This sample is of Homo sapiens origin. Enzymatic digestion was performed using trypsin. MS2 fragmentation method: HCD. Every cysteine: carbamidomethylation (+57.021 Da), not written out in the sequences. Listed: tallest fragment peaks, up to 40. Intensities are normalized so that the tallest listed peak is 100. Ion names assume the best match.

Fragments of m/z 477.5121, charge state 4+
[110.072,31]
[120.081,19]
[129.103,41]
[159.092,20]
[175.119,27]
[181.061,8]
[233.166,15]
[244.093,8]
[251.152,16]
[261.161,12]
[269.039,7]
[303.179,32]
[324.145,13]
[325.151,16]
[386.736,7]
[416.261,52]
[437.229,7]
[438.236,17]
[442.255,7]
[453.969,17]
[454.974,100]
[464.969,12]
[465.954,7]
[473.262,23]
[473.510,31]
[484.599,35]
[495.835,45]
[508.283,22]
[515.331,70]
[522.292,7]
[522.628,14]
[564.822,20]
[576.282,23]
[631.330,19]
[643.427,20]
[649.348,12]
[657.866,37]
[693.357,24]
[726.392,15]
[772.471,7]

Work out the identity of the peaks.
{"y1+": 175.119, "y2+": 303.179, "y3+": 416.261, "y4+": 515.331, "y5+": 643.427, "y6+": 772.471, "y6++": 386.736, "y8++": 508.283, "y9++": 564.822, "y10++": 657.866, "y11++": 726.392, "y11+++": 484.599, "y12+++": 522.292, "b2+": 244.093, "y7-H2O++": 442.255, "y10-NH3++": 649.348, "b3-H2O+": 325.151, "b4-H2O+": 438.236, "b5-NH3+": 576.282, "internal-LH": 251.152, "internal-HW": 324.145, "internal-LHW": 437.229, "immonium H": 110.072, "immonium W": 159.092}

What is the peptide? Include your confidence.
QDVLHWLNEEKVIQR, 99%

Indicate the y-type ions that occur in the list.
y1, y2, y3, y4, y5, y6, y8, y9, y10, y11 and y12.